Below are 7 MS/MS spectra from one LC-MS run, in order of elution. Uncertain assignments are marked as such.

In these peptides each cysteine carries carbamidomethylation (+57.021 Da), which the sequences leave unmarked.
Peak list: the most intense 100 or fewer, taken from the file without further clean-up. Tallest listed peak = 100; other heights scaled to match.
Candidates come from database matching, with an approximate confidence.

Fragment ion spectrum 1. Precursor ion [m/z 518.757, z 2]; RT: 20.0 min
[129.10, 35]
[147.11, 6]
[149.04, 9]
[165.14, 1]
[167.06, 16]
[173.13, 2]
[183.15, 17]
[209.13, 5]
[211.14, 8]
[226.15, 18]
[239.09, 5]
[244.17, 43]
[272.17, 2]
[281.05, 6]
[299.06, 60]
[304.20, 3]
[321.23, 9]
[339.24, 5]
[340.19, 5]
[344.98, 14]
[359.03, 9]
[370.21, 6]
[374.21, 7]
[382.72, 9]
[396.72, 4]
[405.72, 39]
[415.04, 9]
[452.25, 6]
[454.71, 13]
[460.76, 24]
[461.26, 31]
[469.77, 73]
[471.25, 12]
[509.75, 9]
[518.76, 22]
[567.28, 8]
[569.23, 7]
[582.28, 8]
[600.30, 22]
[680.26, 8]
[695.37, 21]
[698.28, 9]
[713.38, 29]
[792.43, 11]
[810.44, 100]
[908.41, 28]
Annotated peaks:
129.10  y1-H2O
147.11  y1
183.15  PI-CO internal
209.13  b2-NH3
211.14  PI internal
226.15  b2
244.17  y2
321.23  b3-H2O
339.24  b3
340.19  PIE internal
370.21  y4-H3PO4
396.72  b8-H3PO4++
405.72  y8-H3PO4++
454.71  y8++
469.77  p-H3PO4++
471.25  y5-H3PO4
509.75  p-H2O++
518.76  p++
569.23  y5
600.30  y6-H3PO4
680.26  y6-H2O
695.37  b7-H3PO4
698.28  y6
713.38  y7-H3PO4
792.43  b8-H3PO4
810.44  y8-H3PO4
908.41  y8
Best hit: KPIETGS(+79.97)PK
ID confidence: very high, 98%
Mods: phosphorylation on S7
Formula: C42H74N11O17P
Bond coverage: 6 of 8
Neutral mass: 1035.499 Da

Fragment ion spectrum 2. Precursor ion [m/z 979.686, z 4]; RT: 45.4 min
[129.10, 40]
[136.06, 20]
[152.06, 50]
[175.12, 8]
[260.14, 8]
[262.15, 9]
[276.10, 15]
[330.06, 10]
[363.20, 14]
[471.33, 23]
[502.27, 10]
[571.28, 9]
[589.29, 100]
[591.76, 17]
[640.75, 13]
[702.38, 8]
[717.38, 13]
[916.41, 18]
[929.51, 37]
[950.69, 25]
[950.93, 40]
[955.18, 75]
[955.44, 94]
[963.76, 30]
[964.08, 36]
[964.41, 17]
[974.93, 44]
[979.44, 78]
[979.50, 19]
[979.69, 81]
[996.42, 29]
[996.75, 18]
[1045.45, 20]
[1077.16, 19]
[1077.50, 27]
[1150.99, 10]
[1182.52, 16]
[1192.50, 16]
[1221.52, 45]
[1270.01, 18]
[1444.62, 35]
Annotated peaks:
175.12  y1
260.14  b2
262.15  y2
363.20  y3
502.27  b4
591.76  y11-H3PO4++
640.75  y11++
702.38  b6
717.38  b13++
916.41  y9-H3PO4
929.51  b8
955.18  p-H3PO4++++
955.44  p-H3PO4++++ isotope
979.69  p++++
996.42  y27+++
996.75  y27+++ isotope
1045.45  y10-H3PO4
1182.52  y11-H3PO4
1221.52  y23-H3PO4++
Best hit: KMELSLNIPVNHGPQEESCGSSQLHENSGS(+79.97)PETSR
ID confidence: moderate, 80%
Lower-ranked matches: KMELSLNIPVNHGPQEESCGSSQLHENS(+79.97)GSPETSR, very low, 10%
Neutral mass: 3914.715 Da

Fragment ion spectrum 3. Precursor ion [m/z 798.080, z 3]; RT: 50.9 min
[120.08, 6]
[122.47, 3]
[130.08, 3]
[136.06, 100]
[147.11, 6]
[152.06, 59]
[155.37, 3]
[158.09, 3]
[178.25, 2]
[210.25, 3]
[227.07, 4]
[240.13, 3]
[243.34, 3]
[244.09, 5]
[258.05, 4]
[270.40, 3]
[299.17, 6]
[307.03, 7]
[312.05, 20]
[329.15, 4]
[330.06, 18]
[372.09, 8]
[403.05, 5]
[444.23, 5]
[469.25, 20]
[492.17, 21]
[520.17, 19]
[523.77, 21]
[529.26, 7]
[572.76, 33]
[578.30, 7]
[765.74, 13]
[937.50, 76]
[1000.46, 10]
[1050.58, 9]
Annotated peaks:
130.08  y1-NH3
147.11  y1
469.25  y9++
523.77  b11-H3PO4++
572.76  b11++
578.30  b6-H3PO4
937.50  y9
1050.58  y10
Best hit: S(+79.97)PRPASPASNVVVLPSGSTVYVK
ID confidence: very low, 30%
Lower-ranked matches: SPRPAS(+79.97)PASNVVVLPSGSTVYVK, very low, 25%
Neutral mass: 2391.218 Da

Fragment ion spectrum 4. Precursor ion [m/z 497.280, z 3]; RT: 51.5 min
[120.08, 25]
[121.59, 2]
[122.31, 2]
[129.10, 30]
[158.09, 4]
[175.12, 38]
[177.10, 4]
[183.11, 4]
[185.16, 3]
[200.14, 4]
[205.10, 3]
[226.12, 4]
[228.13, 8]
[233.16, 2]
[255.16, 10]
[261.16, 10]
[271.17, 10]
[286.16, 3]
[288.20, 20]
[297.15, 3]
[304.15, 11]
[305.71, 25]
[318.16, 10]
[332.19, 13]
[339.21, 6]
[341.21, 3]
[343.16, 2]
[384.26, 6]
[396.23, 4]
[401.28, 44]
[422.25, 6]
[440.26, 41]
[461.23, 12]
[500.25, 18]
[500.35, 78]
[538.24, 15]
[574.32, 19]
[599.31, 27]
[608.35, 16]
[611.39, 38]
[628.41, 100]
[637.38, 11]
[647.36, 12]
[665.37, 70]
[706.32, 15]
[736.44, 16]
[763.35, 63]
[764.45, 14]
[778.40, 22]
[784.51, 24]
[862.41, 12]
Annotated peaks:
158.09  y1-NH3
175.12  y1
200.14  VQ-CO internal
226.12  PAG internal
228.13  VQ internal
271.17  y2-NH3
288.20  y2
339.21  b3-H3PO4
341.21  QVI internal
384.26  y3-NH3
401.28  y3
440.26  b4-H3PO4
500.35  y4
538.24  b4
608.35  b6-H3PO4
611.39  y5-NH3
628.41  y5
665.37  b7-H3PO4
706.32  b6
763.35  b7
764.45  b8-H3PO4
784.51  y7
862.41  b8
Best hit: RLS(+79.97)TPAGVQVILR
ID confidence: low, 50%
Lower-ranked matches: RLST(+79.97)PAGVQVILR, low, 50%
Neutral mass: 1488.818 Da

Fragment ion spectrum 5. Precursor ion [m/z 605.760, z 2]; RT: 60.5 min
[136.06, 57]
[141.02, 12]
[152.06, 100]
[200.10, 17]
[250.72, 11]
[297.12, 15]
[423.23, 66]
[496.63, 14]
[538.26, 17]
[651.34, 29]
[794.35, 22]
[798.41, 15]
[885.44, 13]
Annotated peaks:
423.23  y3
538.26  y4
651.34  y5
798.41  y6
885.44  y7
Best hit: GS(+79.97)TSFLDTRF
ID confidence: moderate, 75%
Lower-ranked matches: GST(+79.97)SFLDTRF, very low, 20%
Neutral mass: 1209.505 Da

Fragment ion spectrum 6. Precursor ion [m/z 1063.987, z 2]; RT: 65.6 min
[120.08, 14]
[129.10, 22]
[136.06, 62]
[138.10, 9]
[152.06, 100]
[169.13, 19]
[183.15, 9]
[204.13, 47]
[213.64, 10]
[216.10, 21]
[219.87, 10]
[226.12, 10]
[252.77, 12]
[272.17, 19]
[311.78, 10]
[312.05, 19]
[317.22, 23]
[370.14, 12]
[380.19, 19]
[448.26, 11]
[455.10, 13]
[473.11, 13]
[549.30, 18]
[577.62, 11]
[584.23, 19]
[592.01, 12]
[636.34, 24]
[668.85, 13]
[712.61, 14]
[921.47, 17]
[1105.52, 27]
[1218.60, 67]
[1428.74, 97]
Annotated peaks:
129.10  a2
204.13  y2
216.10  SQ internal
317.22  y3
448.26  y4
549.30  y5
584.23  b6-NH3
636.34  y6
921.47  y9
1105.52  y11-H3PO4
1218.60  y12-H3PO4
1428.74  y14-H3PO4
Best hit: VGDSQNPLLS(+79.97)DGDLSTMIGK
ID confidence: high, 90%
Mods: phosphorylation on S10
Formula: C85H144N23O36PS
Bond coverage: 6 of 19
Neutral mass: 2125.959 Da

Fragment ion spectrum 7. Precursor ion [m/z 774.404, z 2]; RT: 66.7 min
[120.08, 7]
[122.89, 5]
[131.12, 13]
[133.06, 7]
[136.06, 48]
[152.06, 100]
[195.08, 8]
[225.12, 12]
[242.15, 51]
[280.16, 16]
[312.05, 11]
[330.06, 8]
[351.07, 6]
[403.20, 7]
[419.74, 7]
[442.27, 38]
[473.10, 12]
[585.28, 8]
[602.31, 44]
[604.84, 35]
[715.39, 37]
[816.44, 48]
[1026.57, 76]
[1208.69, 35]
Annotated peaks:
225.12  b2-NH3
242.15  b2
442.27  y4
585.28  y5-NH3
602.31  y5
604.84  y11-H3PO4++
715.39  y6
816.44  y7
1026.57  y9
1208.69  y11-H3PO4
Best hit: LQLS(+79.97)PLTLCPLGR
ID confidence: very high, 99%
Mods: phosphorylation on S4
Formula: C65H115N18O21PS
Bond coverage: 6 of 12
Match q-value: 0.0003
Neutral mass: 1546.793 Da

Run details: Sample from Homo sapiens. Recorded for this sample: material: cancer cell line. enzyme=trypsin. The peptides were measured on Q Exactive Plus.